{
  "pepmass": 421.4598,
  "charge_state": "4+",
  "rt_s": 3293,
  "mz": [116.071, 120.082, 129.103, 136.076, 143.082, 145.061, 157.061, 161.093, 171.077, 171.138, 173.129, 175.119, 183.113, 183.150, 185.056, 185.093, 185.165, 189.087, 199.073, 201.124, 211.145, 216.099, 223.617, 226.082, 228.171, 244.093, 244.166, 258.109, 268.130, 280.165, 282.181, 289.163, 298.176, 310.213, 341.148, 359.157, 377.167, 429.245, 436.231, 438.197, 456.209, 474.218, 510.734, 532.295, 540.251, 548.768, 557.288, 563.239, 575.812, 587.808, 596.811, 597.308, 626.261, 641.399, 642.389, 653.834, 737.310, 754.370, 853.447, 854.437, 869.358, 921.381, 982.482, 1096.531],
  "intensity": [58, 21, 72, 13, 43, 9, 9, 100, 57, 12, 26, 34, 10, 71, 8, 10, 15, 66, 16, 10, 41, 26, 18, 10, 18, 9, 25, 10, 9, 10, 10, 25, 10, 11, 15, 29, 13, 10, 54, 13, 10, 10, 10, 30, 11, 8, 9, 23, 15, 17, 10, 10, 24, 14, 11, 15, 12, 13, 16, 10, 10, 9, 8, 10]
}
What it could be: {"TSTSPIVKSFNRGEC[+57.0215]": 0.90}
PTMs: carbamidomethylation on C15
Chemical formula: C70H115N21O25S
Calculated mass: 1681.8094 Da
Mass error: +0.4 ppm
Cleavages seen: 5 of 14
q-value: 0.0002
Neutral mass: 1681.810 Da
Identified fragments: 161.093 a2 | 189.087 b2 | 171.077 b2-H2O | 436.231 y11+++ | 359.157 b4-H2O | 120.082 Imm-F | 653.834 y11++ | 377.167 b4 | 310.213 internal-PIV | 540.251 y9-NH3++ | 456.209 b5-H2O | 1096.531 y9 | 280.165 internal-SPI-H2O | 298.176 internal-SPI | 474.218 b5 | 869.358 y7 | 548.768 y9++

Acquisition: The peptides result from digestion with trypsin. The instrument was Q Exactive HF, and the fragmentation method was HCD.